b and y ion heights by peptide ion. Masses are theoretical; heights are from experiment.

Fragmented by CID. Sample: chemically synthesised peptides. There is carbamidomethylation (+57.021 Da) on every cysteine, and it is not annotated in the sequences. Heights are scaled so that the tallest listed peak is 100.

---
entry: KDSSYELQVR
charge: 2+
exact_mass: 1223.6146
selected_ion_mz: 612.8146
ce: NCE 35
mz: [175.119, 244.129, 274.187, 331.161, 355.653, 402.246, 515.330, 581.257, 644.373, 710.299, 807.436, 823.383, 894.468, 951.442, 981.500, 1050.510, 1096.527]
int: [2, 12, 6, 4, 1, 11, 35, 8, 30, 13, 31, 6, 25, 7, 73, 10, 100]
assignment: ["y1", "b2", "y2", "b3", "b6++", "y3", "y4", "b5", "y5", "b6", "y6", "b7", "y7", "b8", "y8", "b9", "y9"]

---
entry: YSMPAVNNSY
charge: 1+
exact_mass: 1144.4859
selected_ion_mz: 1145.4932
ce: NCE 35
mz: [382.143, 479.196, 497.199, 550.233, 596.267, 649.301, 763.344, 764.357, 877.387, 895.398, 964.419]
int: [4, 5, 4, 2, 5, 10, 4, 100, 8, 32, 10]
assignment: ["b3", "b4", "y4", "b5", "y5", "b6", "b7", "y7", "b8", "y8", "b9"]

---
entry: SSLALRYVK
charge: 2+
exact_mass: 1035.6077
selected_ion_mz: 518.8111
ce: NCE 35
mz: [147.113, 175.071, 246.181, 288.155, 314.692, 339.719, 359.193, 375.237, 396.224, 409.245, 431.779, 445.758, 472.277, 475.295, 565.346, 628.378, 678.430, 749.467, 791.441, 862.551, 890.509]
int: [3, 4, 4, 10, 2, 1, 9, 10, 5, 13, 93, 5, 3, 23, 20, 22, 51, 61, 30, 21, 100]
assignment: ["y1", "b2", "y2", "b3", "b6++", "y5++", "b4", "y6++", "b7++", "y3", "y7++", "b8++", "b5", "y8++", "y4", "b6", "y5", "y6", "b7", "y7", "b8"]

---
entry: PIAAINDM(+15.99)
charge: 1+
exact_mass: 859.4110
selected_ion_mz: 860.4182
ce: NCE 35
mz: [281.080, 282.181, 353.218, 395.123, 466.302, 508.207, 579.244, 580.345, 650.281, 695.372, 763.365]
int: [4, 3, 24, 11, 36, 13, 15, 21, 8, 100, 2]
assignment: ["y2", "b3", "b4", "y3", "b5", "y4", "y5", "b6", "y6", "b7", "y7"]

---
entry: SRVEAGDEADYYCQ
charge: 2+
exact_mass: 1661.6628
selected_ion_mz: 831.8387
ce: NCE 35
mz: [244.140, 307.107, 343.209, 458.212, 470.170, 472.251, 543.289, 597.257, 600.310, 633.234, 678.789, 715.337, 748.261, 758.804, 788.323, 819.298, 844.380, 915.417, 948.340, 1030.444, 1063.367, 1120.389, 1191.426, 1193.507, 1320.469, 1356.570, 1419.537, 1516.601]
int: [3, 23, 3, 1, 27, 12, 12, 4, 4, 20, 11, 18, 12, 100, 14, 7, 19, 31, 8, 42, 3, 7, 10, 74, 3, 71, 3, 14]
assignment: ["b2", "y2", "b3", "b9++", "y3", "b4", "b5", "b11++", "b6", "y4", "b12++", "b7", "y5", "b13++", "y13++", "y6", "b8", "b9", "y7", "b10", "y8", "y9", "y10", "b11", "y11", "b12", "y12", "b13"]

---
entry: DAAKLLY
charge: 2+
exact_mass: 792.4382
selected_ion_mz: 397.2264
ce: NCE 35
mz: [182.081, 187.071, 258.108, 295.165, 306.689, 339.713, 386.203, 408.249, 499.287, 536.344, 607.381, 612.372]
int: [56, 37, 9, 4, 2, 3, 3, 2, 4, 20, 100, 76]
assignment: ["y1", "b2", "b3", "y2", "b6++", "y6++", "b4", "y3", "b5", "y4", "y5", "b6"]

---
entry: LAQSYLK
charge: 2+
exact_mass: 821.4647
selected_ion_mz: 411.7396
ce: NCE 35
mz: [147.113, 185.128, 260.197, 313.187, 319.679, 355.198, 400.219, 423.260, 510.292, 563.282, 638.351, 676.366, 709.388]
int: [4, 31, 2, 6, 13, 2, 2, 3, 24, 2, 100, 5, 21]
assignment: ["y1", "b2", "y2", "b3", "y5++", "y6++", "b4", "y3", "y4", "b5", "y5", "b6", "y6"]

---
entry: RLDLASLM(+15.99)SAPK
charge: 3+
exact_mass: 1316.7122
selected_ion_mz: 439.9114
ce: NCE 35
mz: [147.113, 201.621, 244.166, 275.139, 285.174, 315.203, 328.690, 331.681, 375.197, 385.219, 402.235, 410.715, 458.750, 498.303, 502.266, 524.771, 537.784, 549.270, 569.341, 586.311, 656.373, 662.354, 749.386, 769.457]
int: [4, 2, 63, 8, 29, 18, 18, 21, 66, 30, 73, 8, 70, 50, 26, 2, 38, 100, 51, 14, 20, 16, 38, 6]
assignment: ["y1", "y4++", "y2", "y5++", "b5++", "y3", "b6++", "y6++", "y7++", "b3", "y4", "y8++", "b8++", "b4", "b9++", "y10++", "b10++", "y5", "b5", "b11++", "b6", "y6", "y7", "b7"]

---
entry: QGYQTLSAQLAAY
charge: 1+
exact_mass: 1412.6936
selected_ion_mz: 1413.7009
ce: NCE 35
mz: [477.209, 565.298, 636.335, 691.341, 723.367, 778.373, 836.451, 849.410, 937.499, 977.469, 1065.557, 1090.553, 1161.590, 1232.627]
int: [2, 3, 1, 5, 3, 3, 2, 10, 2, 22, 2, 35, 65, 100]
assignment: ["b4", "y5", "y6", "b6", "y7", "b7", "y8", "b8", "y9", "b9", "y10", "b10", "b11", "b12"]

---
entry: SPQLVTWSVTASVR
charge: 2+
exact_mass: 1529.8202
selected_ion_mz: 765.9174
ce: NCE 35
mz: [274.187, 313.151, 361.219, 426.235, 432.257, 503.769, 525.303, 533.304, 626.351, 632.373, 673.875, 719.405, 722.401, 812.430, 899.462, 905.484, 998.531, 1006.532, 1099.578, 1105.600, 1170.615, 1218.684, 1257.647, 1346.743]
int: [3, 4, 11, 21, 13, 6, 32, 23, 15, 18, 8, 47, 7, 7, 6, 43, 3, 100, 5, 37, 3, 10, 1, 3]
assignment: ["y2", "b3", "y3", "b4", "y4", "y9++", "b5", "y5", "b6", "y6", "y12++", "y7", "y13++", "b7", "b8", "y8", "b9", "y9", "b10", "y10", "b11", "y11", "b12", "y12"]